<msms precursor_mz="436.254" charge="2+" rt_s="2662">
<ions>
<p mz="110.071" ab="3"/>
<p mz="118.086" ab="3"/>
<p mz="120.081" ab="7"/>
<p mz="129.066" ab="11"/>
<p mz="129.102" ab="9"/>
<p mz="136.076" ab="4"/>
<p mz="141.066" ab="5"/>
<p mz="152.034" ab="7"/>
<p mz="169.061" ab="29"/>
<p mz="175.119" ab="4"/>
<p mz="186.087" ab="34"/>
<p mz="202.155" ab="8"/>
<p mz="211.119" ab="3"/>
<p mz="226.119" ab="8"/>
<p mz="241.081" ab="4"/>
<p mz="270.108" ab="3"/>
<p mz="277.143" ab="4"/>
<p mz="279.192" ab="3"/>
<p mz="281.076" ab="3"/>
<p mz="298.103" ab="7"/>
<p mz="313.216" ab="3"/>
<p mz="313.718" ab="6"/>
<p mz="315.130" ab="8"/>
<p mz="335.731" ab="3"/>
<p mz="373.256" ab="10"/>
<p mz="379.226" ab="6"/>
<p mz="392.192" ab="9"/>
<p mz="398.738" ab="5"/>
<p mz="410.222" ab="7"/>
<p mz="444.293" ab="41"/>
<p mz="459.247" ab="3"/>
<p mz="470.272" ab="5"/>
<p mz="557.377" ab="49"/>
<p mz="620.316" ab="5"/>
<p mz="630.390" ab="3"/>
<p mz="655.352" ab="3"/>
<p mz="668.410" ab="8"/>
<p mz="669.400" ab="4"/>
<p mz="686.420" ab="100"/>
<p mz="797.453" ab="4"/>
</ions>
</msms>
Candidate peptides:
1. GQELARVV (prob. 0.99)
Modified residues: none; Elemental formula: C37H66N12O12; Calculated monoisotopic mass: 870.4923 Da; Intensity explained: 71%; Backbone bonds with an ion: 6 of 7; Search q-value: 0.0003; Species: Homo sapiens; Measured neutral mass: 870.493 Da; Order not fixed by the main ion series: G1-Q2
Fragment matches:
y1 118.09
b2-17 169.06
b2 186.09
y5^2 279.19
b3-17 298.10
b3 315.13
y3 373.26
y7-18^2 398.74
y4 444.29
int(ELAR) 470.27
y5 557.38
b6 655.35
y6-18 668.41
y6-17 669.40
y6 686.42
y7-17 797.45

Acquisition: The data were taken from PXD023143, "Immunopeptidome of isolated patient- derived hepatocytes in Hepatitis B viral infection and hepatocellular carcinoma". Species of origin: Homo sapiens. Conditions of this sample: extract: HLA-I bound peptides (immunoprecipitation). The experiment did not involve protease digestion of the sample. MS/MS on Orbitrap Fusion Lumos, fragmentation by HCD.